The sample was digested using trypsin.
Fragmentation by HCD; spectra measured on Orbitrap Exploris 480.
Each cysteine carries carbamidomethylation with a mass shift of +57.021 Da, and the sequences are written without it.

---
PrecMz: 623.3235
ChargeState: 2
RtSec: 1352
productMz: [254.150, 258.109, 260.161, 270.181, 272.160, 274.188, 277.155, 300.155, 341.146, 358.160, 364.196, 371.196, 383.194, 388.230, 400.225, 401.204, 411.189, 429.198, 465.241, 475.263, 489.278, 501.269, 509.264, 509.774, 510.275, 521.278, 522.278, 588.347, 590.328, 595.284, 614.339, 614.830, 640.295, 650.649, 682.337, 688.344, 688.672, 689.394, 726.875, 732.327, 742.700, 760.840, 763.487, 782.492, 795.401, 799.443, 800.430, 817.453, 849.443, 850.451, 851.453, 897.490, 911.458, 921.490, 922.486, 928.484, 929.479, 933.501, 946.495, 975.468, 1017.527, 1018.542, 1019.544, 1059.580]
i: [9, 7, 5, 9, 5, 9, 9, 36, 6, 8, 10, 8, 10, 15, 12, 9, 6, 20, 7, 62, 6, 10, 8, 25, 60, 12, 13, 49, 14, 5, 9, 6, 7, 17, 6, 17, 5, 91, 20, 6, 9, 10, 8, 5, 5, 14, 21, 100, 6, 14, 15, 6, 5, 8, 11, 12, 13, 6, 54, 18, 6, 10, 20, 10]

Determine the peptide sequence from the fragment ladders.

Neutral mass 1244.632 Da (precursor m/z 623.3235, 2+).

y series read C-terminus first; origin at water plus a proton (19.018):
y2 274.188: +255.170 = a gap that fits R + V (order open)
y3 388.230: +114.042 = N
y4 475.263: +87.033 = S
y5 588.347: +113.084 = L/I
y6 689.394: +101.047 = T
y7 817.453: +128.059 = Q
y8 946.495: +129.042 = E
y9 1059.580: +113.085 = L/I
What is left from the last y ion to MH+: 186.06 = a gap that fits W, or A + D, or E + G (order open)

b ladder, read from the N-terminal end, beginning with a proton (1.007):
b? 300.155: +299.148 = a gap that fits L/I + W (order open)
b? 429.198: +129.043 = E

These singly charged ions give only part of the sequence: (186.06 Da)LEQTLSN(255.170 Da). Read L as L or I.

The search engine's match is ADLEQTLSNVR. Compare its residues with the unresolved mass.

186.06: AD, 186.064 by calculation
255.170: VR, 255.170 by calculation
Its calculated mass is 1244.636 Da, and the precursor gives 1244.632.

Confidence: 0.99
Fragment annotation:
258.109: internal-EQ
272.160: a3
274.188: y2
300.155: b3
358.160: internal-DLE
371.196: internal-LEQ
388.230: y3
400.225: y7-H2O++
401.204: a4
411.189: b4-H2O
429.198: b4
465.241: y8-NH3++
475.263: y4
588.347: y5
640.295: b6-H2O
689.394: y6
799.443: y7-H2O
800.430: y7-NH3
817.453: y7
928.484: y8-H2O
946.495: y8
1059.580: y9